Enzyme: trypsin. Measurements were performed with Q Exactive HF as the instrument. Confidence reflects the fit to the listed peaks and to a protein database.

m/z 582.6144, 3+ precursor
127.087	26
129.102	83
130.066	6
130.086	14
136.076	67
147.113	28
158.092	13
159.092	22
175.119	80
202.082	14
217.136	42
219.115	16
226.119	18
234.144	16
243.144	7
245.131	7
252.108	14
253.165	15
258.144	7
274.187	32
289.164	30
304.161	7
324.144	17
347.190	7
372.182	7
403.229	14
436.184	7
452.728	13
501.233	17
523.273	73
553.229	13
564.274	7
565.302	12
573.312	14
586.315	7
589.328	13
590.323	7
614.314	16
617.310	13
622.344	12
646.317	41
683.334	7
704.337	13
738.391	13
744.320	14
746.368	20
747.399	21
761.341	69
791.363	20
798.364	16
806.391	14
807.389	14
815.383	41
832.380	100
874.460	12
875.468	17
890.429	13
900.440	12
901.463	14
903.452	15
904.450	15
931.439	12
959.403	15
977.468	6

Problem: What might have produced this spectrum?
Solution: NKEELSNVADNEEVR (99%)

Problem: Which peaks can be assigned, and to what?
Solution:
158.09,y1-NH3
175.12,y1
226.12,b2-NH3
243.14,b2
274.19,y2
372.18,b3
403.23,y3
501.23,b4
586.32,a5
614.31,b5
646.32,y5
683.33,b6-H2O
744.32,y6-NH3
761.34,y6
798.36,b7-NH3
807.39,y14-H2O²⁺
815.38,b7
832.38,y7
931.44,y8

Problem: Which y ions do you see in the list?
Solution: y1, y2, y3, y5, y6, y7 and y8.

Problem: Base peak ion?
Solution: That's y7 at m/z 832.380, in other words the last 7 residues (ADNEEVR), charge 1+.

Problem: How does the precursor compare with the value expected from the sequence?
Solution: We calculate m/z 582.6149, so the error is -0.8 ppm.